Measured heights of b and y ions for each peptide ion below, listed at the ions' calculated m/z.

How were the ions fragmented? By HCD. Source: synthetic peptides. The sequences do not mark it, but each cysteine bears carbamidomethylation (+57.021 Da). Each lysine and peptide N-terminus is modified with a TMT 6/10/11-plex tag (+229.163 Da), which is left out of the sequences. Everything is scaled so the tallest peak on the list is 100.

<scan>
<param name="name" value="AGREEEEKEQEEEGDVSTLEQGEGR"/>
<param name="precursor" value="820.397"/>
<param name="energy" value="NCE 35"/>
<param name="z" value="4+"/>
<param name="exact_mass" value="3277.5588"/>
<productMz>735.350 976.469 675.306 1102.521 546.263 788.390 232.140 889.437 418.204 634.986 1075.538 591.972 678.001 175.119 768.373 797.383 1247.586 506.272 951.976 1016.497 697.008 758.904 887.455 386.711 548.958 1030.500 257.669 301.207 451.232 515.754 772.415 822.933 831.066 1190.565 1376.629 322.190 361.183 901.458 1035.490 1045.008 1505.671 694.383 1195.572 358.229 463.258 514.330 643.372 868.761 911.775 1634.714</productMz>
<h>100 41 39 31 30 30 25 23 19 15 15 14 13 10 10 9 9 8 7 7 6 6 6 5 5 5 4 4 4 4 4 4 4 4 4 3 3 3 3 3 3 2 2 1 1 1 1 1 1 1</h>
<assignment>"b15³⁺" "y9" "y6" "b15²⁺" "y5" "y7" "y2" "y8" "y4" "b12³⁺" "y10" "b11³⁺" "b13³⁺" "y1" "b16³⁺" "b17³⁺" "y12" "b9³⁺" "b12²⁺" "b13²⁺" "b14³⁺" "b9²⁺" "b11²⁺" "b5²⁺" "b10³⁺" "b7" "b3²⁺" "b1" "b6²⁺" "b7²⁺" "b5" "b10²⁺" "b18³⁺" "y11" "y13" "b4²⁺" "y3" "b6" "b24³⁺" "b14²⁺" "y14" "b8²⁺" "b17²⁺" "b2" "b8³⁺" "b3" "b4" "b19³⁺" "b20³⁺" "y15"</assignment>
</scan>

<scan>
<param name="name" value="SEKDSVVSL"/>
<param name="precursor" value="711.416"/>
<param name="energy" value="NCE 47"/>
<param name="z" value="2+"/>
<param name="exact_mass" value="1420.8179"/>
<productMz>459.768 503.284 446.245 317.202 219.134 918.530 552.819 132.102 553.319 602.353 1005.562 318.202</productMz>
<h>100 39 15 13 10 9 8 7 3 3 3 1</h>
<assignment>"b4²⁺" "b5²⁺" "b2" "b1" "y2" "b4" "b6²⁺" "y1" "y8²⁺" "b7²⁺" "b5" "y3"</assignment>
</scan>

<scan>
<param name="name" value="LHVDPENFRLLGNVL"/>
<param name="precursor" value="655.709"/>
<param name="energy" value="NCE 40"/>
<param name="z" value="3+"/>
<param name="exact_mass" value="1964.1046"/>
<productMz>694.409 480.313 347.708 343.254 867.978 240.660 132.102 579.382 810.957 231.170 669.362 1271.711 517.777 1045.615 290.194 782.446 725.904 920.504 931.572 460.756 784.504 591.311</productMz>
<h>100 97 70 65 38 26 21 18 12 10 8 8 6 6 5 4 3 3 3 2 2 1</h>
<assignment>"b4" "b2" "b4²⁺" "b1" "b13²⁺" "b2²⁺" "y1" "b3" "b12²⁺" "y2" "b9²⁺" "y11" "b7²⁺" "y9" "b3²⁺" "b11²⁺" "b10²⁺" "b6" "y8" "b6²⁺" "y7" "b8²⁺"</assignment>
</scan>

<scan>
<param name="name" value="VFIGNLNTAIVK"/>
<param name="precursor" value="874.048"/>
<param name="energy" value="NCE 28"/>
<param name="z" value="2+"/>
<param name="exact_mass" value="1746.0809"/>
<productMz>874.556 873.540 329.239 376.276 475.344 589.391 1158.704 476.307 1159.667 1418.857</productMz>
<h>100 9 2 2 2 2 2 1 1 1</h>
<assignment>"y6" "b6" "b1" "y1" "y2" "b3" "y9" "b2" "b9" "y11"</assignment>
</scan>